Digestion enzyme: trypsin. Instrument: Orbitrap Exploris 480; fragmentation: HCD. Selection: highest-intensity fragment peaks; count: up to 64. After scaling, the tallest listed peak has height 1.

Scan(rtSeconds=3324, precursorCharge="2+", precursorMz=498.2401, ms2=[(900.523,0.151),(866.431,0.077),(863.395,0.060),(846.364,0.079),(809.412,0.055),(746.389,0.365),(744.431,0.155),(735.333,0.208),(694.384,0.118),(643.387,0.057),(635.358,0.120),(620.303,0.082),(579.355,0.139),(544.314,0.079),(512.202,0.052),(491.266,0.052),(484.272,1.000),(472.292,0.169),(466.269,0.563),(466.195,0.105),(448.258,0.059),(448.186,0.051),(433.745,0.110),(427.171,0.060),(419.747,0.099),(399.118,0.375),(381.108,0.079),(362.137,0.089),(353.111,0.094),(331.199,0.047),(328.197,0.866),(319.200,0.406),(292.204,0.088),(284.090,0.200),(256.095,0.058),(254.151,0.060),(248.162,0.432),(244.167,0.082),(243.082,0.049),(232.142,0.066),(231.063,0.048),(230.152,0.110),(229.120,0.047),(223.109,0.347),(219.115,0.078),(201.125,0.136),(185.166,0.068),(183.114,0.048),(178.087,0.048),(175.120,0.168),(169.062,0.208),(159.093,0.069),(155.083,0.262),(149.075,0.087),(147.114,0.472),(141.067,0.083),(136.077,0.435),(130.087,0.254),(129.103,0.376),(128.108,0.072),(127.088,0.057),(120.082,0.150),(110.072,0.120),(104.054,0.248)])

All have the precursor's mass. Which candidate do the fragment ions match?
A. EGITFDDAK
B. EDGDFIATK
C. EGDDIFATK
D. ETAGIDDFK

Choice C, EGDDIFATK.

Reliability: secure, 99%
Explained peaks:
* 120.082 = imm. F
* 129.103 = y1-H2O
* 130.087 = y1-NH3
* 147.114 = y1
* 169.062 = b2-H2O
* 230.152 = y2-H2O
* 248.162 = y2
* 284.090 = b3-H2O
* 319.200 = y3
* 399.118 = b4-H2O
* 448.258 = y4-H2O
* 466.269 = y4
* 512.202 = b5-H2O
* 579.355 = y5
* 694.384 = y6
* 809.412 = y7
* 866.431 = y8